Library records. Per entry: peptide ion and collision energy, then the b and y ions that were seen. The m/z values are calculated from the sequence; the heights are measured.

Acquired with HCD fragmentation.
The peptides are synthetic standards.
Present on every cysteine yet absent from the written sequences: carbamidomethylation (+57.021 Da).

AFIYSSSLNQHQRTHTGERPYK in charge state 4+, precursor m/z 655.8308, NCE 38
147.113,4 <y1>
219.113,100 <b2>
310.176,2 <y2>
332.197,15 <b3>
407.229,9 <y3>
495.260,1 <b4>
503.927,1 <y12^3>
563.330,9 <y4>
584.628,6 <y14^3>
622.322,6 <y15^3>
622.828,19 <y10^2>
624.804,4 <b11^2>
651.333,10 <y16^3>
669.324,4 <b6>
680.344,17 <y17^3>
686.858,23 <y11^2>
709.354,36 <y18^3>
749.394,12 <y6>
755.387,38 <y12^2>
763.709,24 <y19^3>
801.404,2 <y20^3>
817.408,3 <b14^2>
819.416,21 <y13^2>
850.426,15 <y21^3>
850.442,15 <y7>
869.440,7 <b8>
876.438,51 <y14^2>
932.980,18 <y15^2>
976.496,23 <y16^2>
987.501,5 <y8>
1020.012,36 <y17^2>
1063.528,59 <y18^2>
1088.548,4 <y9>
1145.060,14 <y19^2>

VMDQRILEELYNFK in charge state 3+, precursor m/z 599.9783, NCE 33
147.113,17 <y1>
231.116,13 <b2>
294.181,31 <y2>
315.655,5 <b5^2>
342.689,1 <y5^2>
346.143,2 <b3>
408.224,26 <y3>
493.260,1 <b8^2>
557.782,1 <b9^2>
571.287,25 <y4>
630.303,8 <b5>
662.867,4 <y10^2>
684.372,16 <y5>
726.896,76 <y11^2>
743.387,9 <b6>
784.409,100 <y12^2>
813.414,12 <y6>
849.930,69 <y13^2>
856.471,5 <b7>
942.457,13 <y7>
985.514,3 <b8>
1055.541,5 <y8>
1114.556,5 <b9>
1168.625,2 <y9>
1227.640,1 <b10>
1324.726,1 <y10>

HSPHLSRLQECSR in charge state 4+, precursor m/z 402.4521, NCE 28
175.119,3 <y1>
225.098,7 <b2>
230.109,28 <b4^2>
262.151,3 <y2>
272.481,1 <b7^3>
286.651,2 <b5^2>
322.151,4 <b3>
352.861,3 <b9^3>
383.533,2 <y9^3>
395.876,4 <b10^3>
422.182,7 <y3>
429.219,19 <y10^3>
459.210,18 <b4>
461.570,5 <y11^3>
464.759,1 <b8^2>
474.738,2 <y7^2>
490.581,5 <y12^3>
518.254,78 <y8^2>
528.789,1 <b9^2>
551.224,5 <y4>
574.796,100 <y9^2>
593.310,1 <b10^2>
643.325,6 <y10^2>
679.283,2 <y5>
792.367,2 <y6>

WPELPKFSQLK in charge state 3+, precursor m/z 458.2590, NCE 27
147.113,5 <y1>
260.197,3 <y2>
284.139,1 <b2>
311.682,2 <y5^2>
375.729,2 <y6^2>
388.255,1 <y3>
413.182,1 <b3>
424.255,13 <y7^2>
475.287,6 <y4>
480.797,15 <y8^2>
526.266,1 <b4>
545.319,6 <y9^2>
557.290,1 <b9^2>
593.845,100 <y10^2>
613.832,3 <b10^2>
622.356,14 <y5>
750.451,3 <y6>
847.504,26 <y7>
960.588,7 <y8>
1089.630,1 <y9>

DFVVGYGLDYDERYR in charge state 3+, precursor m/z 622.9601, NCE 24
175.119,2 <y1>
263.103,38 <b2>
312.167,1 <y4^2>
362.171,27 <b3>
451.212,3 <y6^2>
461.239,5 <b4>
494.283,1 <y3>
508.725,1 <y7^2>
518.261,2 <b5>
565.267,2 <y8^2>
593.778,12 <y9^2>
623.326,80 <y4>
675.310,13 <y10^2>
681.324,1 <b6>
703.820,95 <y11^2>
753.355,100 <y12^2>
802.889,47 <y13^2>
901.416,1 <y6>

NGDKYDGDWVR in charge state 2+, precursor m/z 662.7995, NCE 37
172.072,20 <b2>
175.119,42 <y1>
274.187,7 <y2>
287.099,11 <b3>
415.194,2 <b4>
460.267,69 <y3>
519.754,10 <y8^2>
575.294,4 <y4>
577.267,3 <y9^2>
578.257,5 <b5>
605.778,5 <y10^2>
632.315,75 <y5>
693.284,2 <b6>
747.342,79 <y6>
865.332,2 <b8>
910.405,100 <y7>
1038.500,14 <y8>
1051.412,1 <b9>
1153.527,6 <y9>
1210.549,2 <y10>

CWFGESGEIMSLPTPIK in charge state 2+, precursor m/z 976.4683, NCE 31
147.113,10 <y1>
260.197,1 <y2>
347.117,100 <b2>
357.250,43 <y3>
458.297,5 <y4>
494.186,34 <b3>
551.207,9 <b4>
555.350,69 <y5>
668.434,14 <y6>
680.250,6 <b5>
755.466,19 <y7>
767.282,2 <b6>
886.507,27 <y8>
953.346,2 <b8>
999.591,16 <y9>
1066.430,4 <b9>
1128.633,8 <y10>
1185.655,24 <y11>
1272.687,35 <y12>
1401.729,8 <y13>
1458.751,34 <y14>
1605.819,21 <y15>

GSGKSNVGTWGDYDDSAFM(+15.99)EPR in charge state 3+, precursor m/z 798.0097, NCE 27
175.119,11 <y1>
272.172,76 <y2>
348.163,15 <y5^2>
394.698,8 <b9^2>
401.214,31 <y3>
531.252,14 <b6>
548.250,42 <y4>
623.756,9 <y10^2>
630.321,54 <b7>
687.342,22 <b8>
695.318,92 <y5>
766.355,55 <y6>
788.390,84 <b9>
802.820,21 <y13^2>
853.387,71 <y7>
968.414,75 <y8>
974.469,27 <b10>
1031.490,9 <b11>
1083.441,100 <y9>
1146.517,31 <b12>
1246.505,34 <y10>
1361.531,23 <y11>
1418.553,44 <y12>

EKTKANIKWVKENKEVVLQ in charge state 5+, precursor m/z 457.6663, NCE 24
147.076,100 <y1>
260.160,15 <y2>
400.236,8 <b10^3>
415.243,5 <y7^2>
442.935,4 <b11^3>
457.926,30 <y11^3>
523.963,5 <b13^3>
538.319,8 <y13^3>
550.317,5 <b9^2>
566.661,11 <b14^3>
576.333,12 <y14^3>
609.676,9 <b15^3>
642.698,26 <b16^3>
642.711,26 <y16^3>
675.721,44 <b17^3>
676.393,23 <y17^3>
785.452,6 <b7>

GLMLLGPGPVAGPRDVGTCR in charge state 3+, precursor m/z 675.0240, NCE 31
171.113,4 <b2>
175.119,2 <y1>
302.153,23 <b3>
415.237,28 <b4>
509.248,1 <y9^2>
528.321,3 <b5>
544.767,1 <y10^2>
585.343,1 <b6>
592.287,6 <y5>
642.828,4 <y12^2>
671.338,3 <y13^2>
719.865,51 <y14^2>
748.375,100 <y15^2>
804.917,40 <y16^2>
861.459,10 <y17^2>
926.980,2 <y18^2>

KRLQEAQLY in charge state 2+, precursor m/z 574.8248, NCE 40
182.081,100 <y1>
263.677,8 <b4^2>
285.203,13 <b2>
295.165,23 <y2>
328.198,7 <b5^2>
363.716,26 <b6^2>
398.287,5 <b3>
427.746,12 <b7^2>
526.346,18 <b4>
655.389,39 <b5>
726.426,40 <b6>
854.484,74 <b7>